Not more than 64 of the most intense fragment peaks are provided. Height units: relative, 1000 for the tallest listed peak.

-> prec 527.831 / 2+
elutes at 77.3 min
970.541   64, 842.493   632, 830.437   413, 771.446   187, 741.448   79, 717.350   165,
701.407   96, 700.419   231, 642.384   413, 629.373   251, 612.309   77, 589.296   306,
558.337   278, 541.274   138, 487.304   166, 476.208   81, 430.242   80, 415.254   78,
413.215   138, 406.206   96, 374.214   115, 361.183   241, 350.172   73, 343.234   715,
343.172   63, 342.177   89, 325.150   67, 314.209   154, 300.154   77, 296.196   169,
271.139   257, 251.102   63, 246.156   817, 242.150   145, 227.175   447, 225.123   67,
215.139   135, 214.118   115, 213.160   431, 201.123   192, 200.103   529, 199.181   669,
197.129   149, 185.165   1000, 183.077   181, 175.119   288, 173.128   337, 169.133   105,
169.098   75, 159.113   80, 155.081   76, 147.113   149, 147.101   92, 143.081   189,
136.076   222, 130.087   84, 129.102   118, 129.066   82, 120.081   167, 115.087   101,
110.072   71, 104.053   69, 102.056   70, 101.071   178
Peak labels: 147.11 = y1 | 343.23 = y3 | 642.38 = y6 | 741.45 = y7 | 842.49 = y8 | 213.16 = b2 | 314.21 = b3 | 129.10 = y1-H2O | 130.09 = y1-NH3 | 296.20 = b3-H2O | 185.17 = a2 | 300.15 = int LGE | 102.06 = E immonium
ID: LVTVLGEPVK [near certain]
Modifications: none
Intensity explained: 30%
Bonds covered: 5 of 9
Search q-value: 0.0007
Protein: Dynein axonemal heavy chain 7 (CHLRE_05g244250v5, A0A2K3DSC5)
Protein positions: 3227-3236
Observed mass: 1053.647 Da

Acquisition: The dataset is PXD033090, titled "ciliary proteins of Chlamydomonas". This sample is of Chlamydomonas reinhardtii origin. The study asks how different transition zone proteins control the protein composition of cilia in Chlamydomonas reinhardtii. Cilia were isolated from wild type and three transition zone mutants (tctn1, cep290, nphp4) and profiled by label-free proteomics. The sample: strain: 21gr (CC-1690, mt+); genotype: wild type; material: cilia. Digestion of the proteins employed trypsin. Instrument used: Q Exactive HF. Fragmentation used: HCD.